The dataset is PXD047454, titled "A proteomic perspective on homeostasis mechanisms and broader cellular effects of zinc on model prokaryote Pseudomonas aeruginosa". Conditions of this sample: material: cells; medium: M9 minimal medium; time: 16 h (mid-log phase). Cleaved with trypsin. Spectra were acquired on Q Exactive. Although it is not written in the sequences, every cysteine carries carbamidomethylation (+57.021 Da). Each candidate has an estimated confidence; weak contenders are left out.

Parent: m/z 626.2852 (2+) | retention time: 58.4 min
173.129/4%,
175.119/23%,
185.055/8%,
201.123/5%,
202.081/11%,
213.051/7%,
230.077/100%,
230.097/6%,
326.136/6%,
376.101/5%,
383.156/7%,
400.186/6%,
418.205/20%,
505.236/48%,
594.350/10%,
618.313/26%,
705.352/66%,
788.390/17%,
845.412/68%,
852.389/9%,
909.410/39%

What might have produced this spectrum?
DNLGM[Oxidation]SLSGGER (confidence 0.99)

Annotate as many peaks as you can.
173.129 SL-28 internal; 175.119 y1; 201.123 SL internal; 202.081 a2; 213.051 b2-17; 230.077 b2; 326.136 b3-17; 383.156 b4-17; 400.186 b4; 418.205 y4; 505.236 y5; 618.313 y6; 705.352 y7; 788.390 y8-64; 845.412 y9-64; 852.389 y8; 909.410 y9

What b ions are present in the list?
b2 and b4.

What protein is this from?
Lipopolysaccharide export system ATP-binding protein LptB (PA4461, Q9HVV6), residues 132 to 143.

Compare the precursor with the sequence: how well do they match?
m/z (calc) = 626.2853; error = -0.2 ppm.

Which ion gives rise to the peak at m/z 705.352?
m/z 705.352 represents y7, namely the last 7 residues (SLSGGER), charge 1+.